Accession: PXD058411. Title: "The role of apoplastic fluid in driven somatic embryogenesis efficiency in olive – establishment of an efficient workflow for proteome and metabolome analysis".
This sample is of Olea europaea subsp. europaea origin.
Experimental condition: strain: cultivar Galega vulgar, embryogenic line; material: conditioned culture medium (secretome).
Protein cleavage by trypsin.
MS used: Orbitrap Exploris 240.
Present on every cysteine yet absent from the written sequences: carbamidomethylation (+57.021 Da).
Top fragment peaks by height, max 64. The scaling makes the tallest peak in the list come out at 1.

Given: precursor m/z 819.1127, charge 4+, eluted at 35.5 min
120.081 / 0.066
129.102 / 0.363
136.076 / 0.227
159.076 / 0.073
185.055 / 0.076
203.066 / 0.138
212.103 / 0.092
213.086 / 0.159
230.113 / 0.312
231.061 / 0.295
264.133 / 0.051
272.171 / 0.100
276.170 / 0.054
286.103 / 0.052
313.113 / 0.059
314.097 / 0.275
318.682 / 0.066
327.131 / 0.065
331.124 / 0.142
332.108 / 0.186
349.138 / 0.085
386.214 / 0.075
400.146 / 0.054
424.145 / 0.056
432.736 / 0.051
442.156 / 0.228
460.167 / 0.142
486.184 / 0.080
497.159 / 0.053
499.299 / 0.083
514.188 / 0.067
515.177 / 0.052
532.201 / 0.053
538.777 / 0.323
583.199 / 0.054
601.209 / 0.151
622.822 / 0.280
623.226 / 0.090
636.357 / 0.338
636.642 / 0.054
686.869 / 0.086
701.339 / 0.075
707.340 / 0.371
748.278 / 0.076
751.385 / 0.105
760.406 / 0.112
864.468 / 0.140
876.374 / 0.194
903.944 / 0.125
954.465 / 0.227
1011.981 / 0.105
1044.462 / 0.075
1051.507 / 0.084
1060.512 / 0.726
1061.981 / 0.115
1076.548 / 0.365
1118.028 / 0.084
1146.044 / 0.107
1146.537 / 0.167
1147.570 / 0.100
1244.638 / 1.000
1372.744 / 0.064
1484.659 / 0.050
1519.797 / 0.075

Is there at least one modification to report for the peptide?
The answer is no.

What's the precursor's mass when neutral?
3272.422 Da; that is (m/z − 1.00728) times 4.

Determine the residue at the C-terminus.
Arginine [R].

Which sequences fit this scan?
DDTQYSDGTGNPDTGDDFKPAPDIDHLNPR (confident, 99%)

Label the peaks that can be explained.
120.08 immonium F; 136.08 immonium Y; 159.08 int GT; 203.07 a2; 212.10 int NP; 213.09 int PD; 230.11 int TQ; 231.06 b2; 272.17 y2; 276.17 int FK; 314.10 b3-H2O; 318.68 y5++; 327.13 int NPD; 331.12 int DGTG; 332.11 b3; 386.21 y3; 432.74 y7++; 442.16 b4-H2O; 460.17 b4; 486.18 int PDTGD; 499.30 y4; 538.78 y9++; 601.21 int PDTGDD; 622.82 y11++; 623.23 b5; 636.36 y5; 636.64 y17+++; 686.87 y12++; 707.34 y19+++; 751.39 y6; 760.41 y13++; 864.47 y7; 903.94 y16++; 954.47 y17++; 1011.98 y18++; 1051.51 y19-H2O++; 1060.51 y19++; 1076.55 y9; 1146.04 y21++; 1146.54 y21++ 13C; 1244.64 y11; 1372.74 y12; 1519.80 y13

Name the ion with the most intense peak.
Assignment for m/z 1244.638: y11, i.e. the last 11 residues (PAPDIDHLNPR), charge 1+.

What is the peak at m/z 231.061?
The ion at m/z 231.061 is b2, corresponding to the first 2 residues (DD), charge 1+.